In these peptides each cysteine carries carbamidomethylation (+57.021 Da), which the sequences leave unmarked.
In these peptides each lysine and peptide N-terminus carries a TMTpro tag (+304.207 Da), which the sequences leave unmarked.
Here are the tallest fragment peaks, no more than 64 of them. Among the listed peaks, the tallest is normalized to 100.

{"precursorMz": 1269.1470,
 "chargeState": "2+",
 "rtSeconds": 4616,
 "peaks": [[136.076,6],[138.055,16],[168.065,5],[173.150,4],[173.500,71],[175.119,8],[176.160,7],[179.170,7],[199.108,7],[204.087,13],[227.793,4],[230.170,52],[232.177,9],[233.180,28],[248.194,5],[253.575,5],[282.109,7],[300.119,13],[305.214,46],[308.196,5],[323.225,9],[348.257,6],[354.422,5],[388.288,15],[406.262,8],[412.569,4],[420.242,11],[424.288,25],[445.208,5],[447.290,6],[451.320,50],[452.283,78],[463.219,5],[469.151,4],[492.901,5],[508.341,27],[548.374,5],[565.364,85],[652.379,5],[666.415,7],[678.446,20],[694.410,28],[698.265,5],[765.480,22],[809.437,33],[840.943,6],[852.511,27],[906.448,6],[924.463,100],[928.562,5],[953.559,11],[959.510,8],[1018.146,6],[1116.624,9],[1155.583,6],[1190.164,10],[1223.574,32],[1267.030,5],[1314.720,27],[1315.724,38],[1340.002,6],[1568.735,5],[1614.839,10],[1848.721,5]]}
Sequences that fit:
#1 FLEDDPSDPTYTSSLGGK	confident, 99%
Monoisotopic mass: 2536.2830 Da | Bonds covered: 13 of 17 | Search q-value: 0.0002 | Order not shown by the fragments: P6-D8, P9-T10, L15-G16
Interpreted peaks: 451.320: y1, 508.341: y2, 678.446: y4, 765.480: y5, 852.511: y6, 953.559: y7, 1116.624: y8, 1314.720: y10, 452.283: b1, 565.364: b2, 694.410: b3, 809.437: b4, 924.463: b5, 1223.574: b8, 906.448: b5-H2O, 424.288: a1, 666.415: a3, 199.108: internal PT, 282.109: internal DPS-H2O, 300.119: internal DPS, 463.219: internal PTYT, 136.076: immonium Y, 305.214: cleaved tag, 1315.724: y10 13C

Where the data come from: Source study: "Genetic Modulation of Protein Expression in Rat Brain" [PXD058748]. The sample material stems from Rattus norvegicus. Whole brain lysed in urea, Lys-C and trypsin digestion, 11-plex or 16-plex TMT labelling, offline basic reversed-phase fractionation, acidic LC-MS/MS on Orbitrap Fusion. Sample details: material: whole brain. Protease for the digest: trypsin. Instrument used: Orbitrap Fusion. Fragmentation used: HCD.